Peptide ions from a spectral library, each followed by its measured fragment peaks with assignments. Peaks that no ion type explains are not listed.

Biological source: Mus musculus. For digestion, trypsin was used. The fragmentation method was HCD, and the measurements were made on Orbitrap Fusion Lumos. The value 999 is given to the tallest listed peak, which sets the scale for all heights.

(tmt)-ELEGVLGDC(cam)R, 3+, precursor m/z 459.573
1. 133.04 : 33 "imm. C(cam)"
2. 158.09 : 57 "y1-NH3"
3. 175.12 : 117 "y1"
4. 230.17 : 105 "intact tag"
5. 318.12 : 96 "y2-NH3"
6. 331.22 : 82 "a1"
7. 335.15 : 745 "y2"
8. 359.21 : 289 "b1"
9. 444.30 : 62 "a2"
10. 450.18 : 45 "y3"
11. 472.30 : 247 "b2"
12. 490.17 : 31 "y4-NH3"
13. 507.20 : 396 "y4"
14. 573.34 : 83 "a3"
15. 601.34 : 363 "b3"
16. 620.28 : 271 "y5"
17. 630.37 : 42 "a4"
18. 640.35 : 30 "b4-H2O"
19. 658.36 : 999 "b4"
20. 729.43 : 186 "a5"
21. 757.43 : 159 "b5"
22. 776.37 : 25 "y7"
Estimated probability: 99%

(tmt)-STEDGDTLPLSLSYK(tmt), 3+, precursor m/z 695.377
1. 173.13 : 57 "internal LS-CO"
2. 183.15 : 293 "internal LP-CO"
3. 201.12 : 56 "internal LS"
4. 211.14 : 155 "internal LP"
5. 230.17 : 256 "intact tag"
6. 280.17 : 245 "internal PLS-H2O"
7. 298.18 : 170 "internal PLS"
8. 317.20 : 40 "b1"
9. 376.28 : 486 "y1"
10. 418.25 : 57 "b2"
11. 539.34 : 480 "y2"
12. 547.29 : 162 "b3"
13. 626.37 : 883 "y3"
14. 662.32 : 414 "b4"
15. 719.34 : 122 "b5"
16. 739.46 : 292 "y4"
17. 808.48 : 58 "y5-H2O"
18. 816.36 : 51 "b6-H2O"
19. 826.49 : 625 "y5"
20. 834.37 : 999 "b6"
21. 907.42 : 162 "a7"
22. 917.41 : 630 "b7-H2O"
23. 935.42 : 991 "b7"
24. 939.57 : 171 "y6"
25. 1018.61 : 45 "y7-H2O"
26. 1020.50 : 228 "a8"
27. 1030.49 : 203 "b8-H2O"
28. 1036.62 : 433 "y7"
29. 1048.50 : 686 "b8"
Estimated probability: 99%

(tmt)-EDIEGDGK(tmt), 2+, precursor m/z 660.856
1. 230.17 : 631 "intact tag"
2. 331.22 : 147 "a1"
3. 359.21 : 222 "b1"
4. 376.28 : 122 "y1"
5. 433.30 : 956 "y2"
6. 474.24 : 999 "b2"
7. 548.32 : 78 "y3"
8. 559.33 : 61 "a3"
9. 587.32 : 224 "b3"
10. 605.35 : 362 "y4"
11. 651.85 : 159 "p-H2O++"
12. 688.37 : 98 "a4"
13. 716.37 : 409 "b4"
14. 734.39 : 313 "y5"
15. 773.39 : 95 "b5"
16. 847.47 : 438 "y6"
17. 870.40 : 30 "b6-H2O"
18. 888.41 : 937 "b6"
19. 945.44 : 75 "b7"
20. 962.50 : 241 "y7"
Estimated probability: 99%

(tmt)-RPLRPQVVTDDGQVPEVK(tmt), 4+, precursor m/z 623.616
1. 199.11 : 138 "internal PE-CO"
2. 227.10 : 170 "internal PE"
3. 230.17 : 108 "intact tag"
4. 351.22 : 260 "y4++"
5. 376.28 : 345 "y1"
6. 386.27 : 97 "b1"
7. 475.34 : 485 "y2"
8. 502.96 : 87 "b11+++"
9. 503.29 : 132 "b11+++ isotope"
10. 521.97 : 83 "b12+++"
11. 604.39 : 359 "y3"
12. 687.91 : 71 "b10-NH3++"
13. 696.42 : 338 "b10++"
14. 701.44 : 999 "y4"
15. 745.42 : 91 "b11-NH3++"
16. 745.92 : 107 "b11-NH3++ isotope"
17. 753.93 : 408 "b11++"
18. 754.43 : 538 "b11++ isotope"
19. 773.93 : 66 "b12-NH3++"
20. 774.43 : 70 "b12-NH3++ isotope"
21. 782.44 : 308 "b12++"
22. 782.95 : 406 "b12++ isotope"
23. 837.96 : 108 "b13-NH3++"
24. 838.46 : 136 "b13-NH3++ isotope"
25. 846.47 : 488 "b13++"
26. 846.97 : 733 "b13++ isotope"
Estimated probability: 99%

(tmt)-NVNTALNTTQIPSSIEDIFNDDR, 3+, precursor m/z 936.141
1. 120.08 : 121 "imm. F"
2. 175.12 : 197 "y1"
3. 185.09 : 98 "internal PS"
4. 198.09 : 80 "internal NT-H2O"
5. 216.10 : 120 "internal NT"
6. 230.17 : 224 "intact tag"
7. 254.11 : 116 "internal PSS-H2O"
8. 272.12 : 85 "internal PSS"
9. 290.15 : 301 "y2"
10. 443.28 : 128 "b2"
11. 557.32 : 201 "b3"
12. 640.36 : 95 "b4-H2O"
13. 658.37 : 340 "b4"
14. 666.28 : 95 "y5"
15. 701.42 : 97 "a5"
16. 711.40 : 78 "b5-H2O"
17. 729.41 : 993 "b5"
18. 779.37 : 369 "y6"
19. 842.49 : 730 "b6"
20. 894.40 : 155 "y7"
21. 956.54 : 330 "b7"
22. 1023.44 : 155 "y8"
23. 1140.62 : 85 "b9-H2O"
24. 1223.55 : 102 "y10"
25. 1268.68 : 83 "b10-H2O"
26. 1286.69 : 125 "b10"
27. 1310.59 : 147 "y11"
28. 1407.64 : 999 "y12"
29. 1520.73 : 91 "y13"
Estimated probability: 99%